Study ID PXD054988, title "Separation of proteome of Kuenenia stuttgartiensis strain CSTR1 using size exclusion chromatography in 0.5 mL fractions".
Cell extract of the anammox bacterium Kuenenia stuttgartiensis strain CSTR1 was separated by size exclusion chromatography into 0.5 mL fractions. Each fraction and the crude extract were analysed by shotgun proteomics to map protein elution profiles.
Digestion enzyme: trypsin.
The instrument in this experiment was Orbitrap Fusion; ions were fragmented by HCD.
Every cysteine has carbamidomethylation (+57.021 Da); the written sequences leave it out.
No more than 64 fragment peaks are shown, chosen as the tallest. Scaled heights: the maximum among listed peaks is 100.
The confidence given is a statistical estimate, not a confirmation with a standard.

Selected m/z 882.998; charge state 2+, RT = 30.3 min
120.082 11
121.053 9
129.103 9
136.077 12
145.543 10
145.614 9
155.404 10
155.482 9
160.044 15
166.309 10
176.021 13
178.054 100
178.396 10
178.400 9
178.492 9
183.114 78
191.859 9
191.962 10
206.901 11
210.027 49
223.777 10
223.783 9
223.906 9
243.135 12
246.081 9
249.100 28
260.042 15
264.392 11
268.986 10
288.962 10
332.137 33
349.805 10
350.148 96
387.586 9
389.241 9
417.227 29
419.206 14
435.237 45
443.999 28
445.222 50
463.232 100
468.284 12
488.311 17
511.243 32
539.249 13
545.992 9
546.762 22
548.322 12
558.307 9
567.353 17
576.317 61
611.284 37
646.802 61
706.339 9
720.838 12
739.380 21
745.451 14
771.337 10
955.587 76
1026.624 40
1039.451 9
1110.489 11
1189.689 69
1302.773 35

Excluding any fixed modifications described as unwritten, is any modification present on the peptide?
Yes - cyclisation to pyroglutamate on the N-terminus.

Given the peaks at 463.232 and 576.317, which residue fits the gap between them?
The observed gap, 113.085, agrees with the residue mass of leucine or isoleucine (L/I), 113.084.

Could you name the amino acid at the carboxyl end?
Lysine, i.e. K.

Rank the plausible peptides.
[-17.0265]-QHTIIYAPISGIVIEK (prob. 0.99)

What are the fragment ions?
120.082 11 ?
121.053 9 ?
129.103 9 y1-18
136.077 12 imm Y
145.543 10 ?
145.614 9 ?
155.404 10 ?
155.482 9 ?
160.044 15 ?
166.309 10 ?
176.021 13 ?
178.054 100 ?
178.396 10 ?
178.400 9 ?
178.492 9 ?
183.114 78 ?
191.859 9 ?
191.962 10 ?
206.901 11 ?
210.027 49 ?
223.777 10 ?
223.783 9 ?
223.906 9 ?
243.135 12 internal-IE
246.081 9 ?
249.100 28 b2
260.042 15 ?
264.392 11 ?
268.986 10 ?
288.962 10 ?
332.137 33 b3-18
349.805 10 ?
350.148 96 b3
387.586 9 ?
389.241 9 y3
417.227 29 ?
419.206 14 ?
435.237 45 a4
443.999 28 ?
445.222 50 b4-18
463.232 100 b4
468.284 12 internal-PISGI
488.311 17 y4
511.243 32 ?
539.249 13 ?
545.992 9 ?
546.762 22 ?
548.322 12 a5
558.307 9 b5-18
567.353 17 internal-PISGIV
576.317 61 b5
611.284 37 ?
646.802 61 ?
706.339 9 ?
720.838 12 ?
739.380 21 b6
745.451 14 y7
771.337 10 ?
955.587 76 y9
1026.624 40 y10
1039.451 9 ?
1110.489 11 ?
1189.689 69 y11
1302.773 35 y12